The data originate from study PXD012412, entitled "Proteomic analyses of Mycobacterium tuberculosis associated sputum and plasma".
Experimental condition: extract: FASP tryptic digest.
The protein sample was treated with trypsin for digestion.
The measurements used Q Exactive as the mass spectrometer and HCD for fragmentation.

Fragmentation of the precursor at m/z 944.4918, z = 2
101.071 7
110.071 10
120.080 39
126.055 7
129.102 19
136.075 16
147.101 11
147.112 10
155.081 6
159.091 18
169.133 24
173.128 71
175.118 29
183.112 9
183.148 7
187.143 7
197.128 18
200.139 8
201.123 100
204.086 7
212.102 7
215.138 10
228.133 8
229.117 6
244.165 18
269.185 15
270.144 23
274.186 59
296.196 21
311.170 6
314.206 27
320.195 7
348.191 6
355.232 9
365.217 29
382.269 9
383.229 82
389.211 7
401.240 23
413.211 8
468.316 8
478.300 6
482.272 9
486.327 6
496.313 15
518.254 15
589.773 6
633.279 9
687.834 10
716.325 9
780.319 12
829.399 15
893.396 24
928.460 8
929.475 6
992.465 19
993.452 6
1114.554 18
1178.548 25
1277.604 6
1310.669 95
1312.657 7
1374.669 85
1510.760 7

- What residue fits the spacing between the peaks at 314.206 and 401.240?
  Taking the difference yields 87.034, in agreement with serine (S), residue mass 87.032.

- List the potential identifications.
  - SLLSLPVWVLM[Oxidation]DEDVR (confident, 99%)

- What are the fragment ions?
  immonium W (159.09); PV-CO internal (169.13); a2 (173.13); y1 (175.12); b2-H2O (183.11); PV internal (197.13); b2 (201.12); y2 (274.19); b3-H2O (296.20); b3 (314.21); b4-H2O (383.23); y3 (389.21); b4 (401.24); PVWV internal (482.27); b5-H2O (496.31); y4 (518.25); y9(2+) (589.77); y5 (633.28); y11(2+) (687.83); y6 (780.32); y7-CH4SO (829.40); y7 (893.40); y8 (992.47); y9-CH4SO (1114.55); y9 (1178.55); y10 (1277.60); y11-CH4SO (1310.67); y11 (1374.67)

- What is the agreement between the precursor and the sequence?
  We calculate m/z 944.4979, so the error is -6.4 ppm.